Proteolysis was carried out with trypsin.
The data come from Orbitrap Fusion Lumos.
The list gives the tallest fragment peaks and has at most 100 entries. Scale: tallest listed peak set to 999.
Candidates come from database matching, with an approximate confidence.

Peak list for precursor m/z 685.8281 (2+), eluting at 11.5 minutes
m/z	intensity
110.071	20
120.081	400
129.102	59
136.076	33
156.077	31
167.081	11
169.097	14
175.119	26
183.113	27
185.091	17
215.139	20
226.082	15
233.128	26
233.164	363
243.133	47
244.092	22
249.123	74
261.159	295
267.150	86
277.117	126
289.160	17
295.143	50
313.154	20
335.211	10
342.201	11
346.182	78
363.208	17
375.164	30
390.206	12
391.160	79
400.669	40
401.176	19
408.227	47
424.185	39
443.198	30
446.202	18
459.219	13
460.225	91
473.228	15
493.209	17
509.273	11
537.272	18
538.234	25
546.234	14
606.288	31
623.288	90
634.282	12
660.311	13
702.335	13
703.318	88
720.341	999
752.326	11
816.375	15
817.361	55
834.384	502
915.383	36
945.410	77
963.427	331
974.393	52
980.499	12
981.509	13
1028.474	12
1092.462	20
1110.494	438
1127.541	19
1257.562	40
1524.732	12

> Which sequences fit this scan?
LFFENPYNGGGR
Conf.: firm
Other possibilities: none found

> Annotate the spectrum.
  120.08 imm. F
  136.08 imm. Y
  175.12 y1
  226.08 internal EN-H2O
  233.16 a2
  244.09 internal EN
  249.12 internal FE-CO
  261.16 b2
  267.15 internal FF-CO
  277.12 internal FE
  289.16 y3
  295.14 internal FF
  346.18 y4
  375.16 internal NPY
  391.16 internal FEN
  408.23 b3
  424.19 internal FFE
  443.20 y5-NH3
  460.23 y5
  509.27 a4
  537.27 b4
  546.23 internal PYNGGG
  623.29 y6
  634.28 b5-NH3
  703.32 y7-NH3
  720.34 y7
  817.36 y8-NH3
  834.38 y8
  945.41 y9-H2O
  963.43 y9
  1110.49 y10
  1257.56 y11

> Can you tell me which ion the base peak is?
m/z 720.341 is assigned as y7, that is, the last 7 residues (PYNGGGR), charge 1+.

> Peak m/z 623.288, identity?
The ion y6 accounts for m/z 623.288: the last 6 residues (YNGGGR), charge 1+.

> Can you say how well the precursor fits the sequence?
By calculation the m/z is 685.8280, which means an error of +0.1 ppm.